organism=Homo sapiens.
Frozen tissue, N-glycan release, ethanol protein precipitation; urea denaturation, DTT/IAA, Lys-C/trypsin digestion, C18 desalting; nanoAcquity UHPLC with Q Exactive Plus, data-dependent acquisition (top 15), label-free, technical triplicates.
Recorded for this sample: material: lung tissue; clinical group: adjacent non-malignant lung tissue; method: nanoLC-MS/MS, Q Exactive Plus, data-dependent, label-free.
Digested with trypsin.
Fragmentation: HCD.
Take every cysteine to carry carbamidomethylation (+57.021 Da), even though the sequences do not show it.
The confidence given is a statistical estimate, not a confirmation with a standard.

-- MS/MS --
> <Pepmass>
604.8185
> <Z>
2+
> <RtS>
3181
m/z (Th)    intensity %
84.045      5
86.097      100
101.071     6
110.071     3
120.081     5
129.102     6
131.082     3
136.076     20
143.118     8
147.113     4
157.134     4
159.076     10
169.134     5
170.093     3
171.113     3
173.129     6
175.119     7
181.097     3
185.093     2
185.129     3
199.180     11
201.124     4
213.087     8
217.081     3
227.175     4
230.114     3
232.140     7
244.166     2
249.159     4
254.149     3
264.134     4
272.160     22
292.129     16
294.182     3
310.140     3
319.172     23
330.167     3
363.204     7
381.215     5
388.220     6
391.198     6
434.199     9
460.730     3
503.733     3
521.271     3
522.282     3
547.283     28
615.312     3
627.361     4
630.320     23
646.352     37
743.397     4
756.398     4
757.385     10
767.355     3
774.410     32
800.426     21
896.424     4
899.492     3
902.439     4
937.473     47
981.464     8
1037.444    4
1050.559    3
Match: TGIYQVLN[Deamidated]GSR - firm, 99%
Molecular formula: C52H85N15O18 | Source protein: Lysosome-associated membrane glycoprotein 3 (LAMP3, Q9UQV4) | Location: 225-235 | Protein's organism: Homo sapiens | Precursor neutral mass: 1207.622 Da | Residues whose order the peaks leave open: T1-G2, G9-S10
Matched peaks: 86.097 imm. L/I; 937.473 y8; 646.352 y6; 774.410 y7; 547.283 y5; 319.172 y3; 272.160 b3; 136.076 imm. Y; 292.129 internal-YQ; 159.076 b2; 757.385 y7-NH3; 434.199 y4; 143.118 internal-GI-CO; 175.119 y1; 101.071 imm. Q; 391.198 internal-YQV; 84.045 imm. Q-NH3; 264.134 internal-YQ-CO; 756.398 y7-H2O; 254.149 b3-H2O; 171.113 internal-GI; 1050.559 y9; 131.082 a2; 460.730 y8-NH3²⁺; 244.166 a3